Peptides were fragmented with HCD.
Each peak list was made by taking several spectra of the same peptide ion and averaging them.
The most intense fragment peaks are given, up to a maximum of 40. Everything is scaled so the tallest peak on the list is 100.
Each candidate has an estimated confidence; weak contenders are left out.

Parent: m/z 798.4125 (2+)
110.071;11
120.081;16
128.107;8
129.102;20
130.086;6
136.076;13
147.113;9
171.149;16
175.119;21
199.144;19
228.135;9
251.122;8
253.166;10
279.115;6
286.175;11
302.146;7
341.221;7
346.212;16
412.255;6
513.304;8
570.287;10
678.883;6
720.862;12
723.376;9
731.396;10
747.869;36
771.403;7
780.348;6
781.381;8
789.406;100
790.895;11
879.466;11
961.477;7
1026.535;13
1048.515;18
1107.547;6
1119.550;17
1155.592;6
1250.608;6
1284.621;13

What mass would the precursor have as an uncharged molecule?
Result 1594.810 Da; calc: (m/z − 1.00728) × 2.

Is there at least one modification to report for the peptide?
Affirmative: acetylation on R2.

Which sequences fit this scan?
LR[Acetyl]EEFGVYAVASGR, probability 0.99

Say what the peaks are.
175.119 (y1), 723.376 (y7), 879.466 (y9), 1026.535 (y10), 1284.621 (y12), 570.287 (b4), 1107.547 (b9), 302.146 (y3-NH3), 789.406 (prec-H2O++), 120.081 (imm F), 136.076 (imm Y)